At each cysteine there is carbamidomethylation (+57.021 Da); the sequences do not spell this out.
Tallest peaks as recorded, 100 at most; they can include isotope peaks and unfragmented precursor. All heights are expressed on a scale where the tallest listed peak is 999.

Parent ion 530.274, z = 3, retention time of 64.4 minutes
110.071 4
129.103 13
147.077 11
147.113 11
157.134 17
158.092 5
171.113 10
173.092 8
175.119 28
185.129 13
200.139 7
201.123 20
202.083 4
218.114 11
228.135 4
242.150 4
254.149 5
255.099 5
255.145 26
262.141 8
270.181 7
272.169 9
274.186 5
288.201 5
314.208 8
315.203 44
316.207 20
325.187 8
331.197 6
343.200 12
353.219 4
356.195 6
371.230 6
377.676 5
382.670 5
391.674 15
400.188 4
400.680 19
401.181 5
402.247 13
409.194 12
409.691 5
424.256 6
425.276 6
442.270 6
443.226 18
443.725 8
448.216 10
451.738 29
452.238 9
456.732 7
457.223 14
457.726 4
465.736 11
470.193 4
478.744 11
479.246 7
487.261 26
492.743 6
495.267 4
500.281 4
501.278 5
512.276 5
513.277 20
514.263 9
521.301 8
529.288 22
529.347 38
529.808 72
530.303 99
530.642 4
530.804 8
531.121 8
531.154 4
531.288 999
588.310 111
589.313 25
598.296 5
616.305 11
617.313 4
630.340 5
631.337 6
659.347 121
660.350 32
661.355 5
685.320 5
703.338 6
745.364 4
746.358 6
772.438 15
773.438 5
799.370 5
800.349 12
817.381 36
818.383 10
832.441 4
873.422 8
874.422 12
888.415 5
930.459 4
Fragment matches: 157.134 is int LA-CO, 158.092 is y1-NH3, 175.119 is y1, 185.129 is int LA, 200.139 is int NL-CO, 202.083 is int SN, 228.135 is int NL, 242.150 is int LAG, 288.201 is y2, 356.195 is int NLAG, 400.188 is b7-H2O²⁺, 400.680 is b7-NH3²⁺, 401.181 is b7-NH3²⁺ isotope, 402.247 is y3, 409.194 is b7²⁺, 456.732 is b8-H2O²⁺, 457.223 is b8-NH3²⁺, 457.726 is b8-NH3²⁺ isotope, 465.736 is b8²⁺, 478.744 is y9-NH3²⁺, 479.246 is y9-NH3²⁺ isotope, 487.261 is y9²⁺, 492.743 is b9-NH3²⁺, 501.278 is b4, 513.277 is y4-H2O, 514.263 is y4-NH3, 588.310 is y5, 589.313 is y5 isotope, 598.296 is b5-H2O, 616.305 is b5, 617.313 is b5 isotope, 659.347 is y6, 660.350 is y6 isotope, 661.355 is y6 2nd isotope, 703.338 is b6, 772.438 is y7, 773.438 is y7 isotope, 799.370 is b7-H2O, 800.349 is b7-NH3, 817.381 is b7, 818.383 is b7 isotope, 930.459 is b8
First choice: RKESDSNLAGENIR
Probability: 0.99
Mods: none; Chemical formula: C63H109N23O25; Theoretical neutral mass: 1587.7965 Da; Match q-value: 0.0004; Observed mass: 1587.800 Da

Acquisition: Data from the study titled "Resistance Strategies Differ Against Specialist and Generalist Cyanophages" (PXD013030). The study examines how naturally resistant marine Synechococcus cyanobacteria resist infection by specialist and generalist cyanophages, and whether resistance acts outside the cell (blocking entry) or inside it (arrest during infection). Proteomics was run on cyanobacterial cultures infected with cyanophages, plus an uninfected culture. Recorded for this sample: organism: Synechococcus; treatment: cyanophage infection. The proteins underwent trypsin digestion. Spectra from Q Exactive, fragmentation method HCD.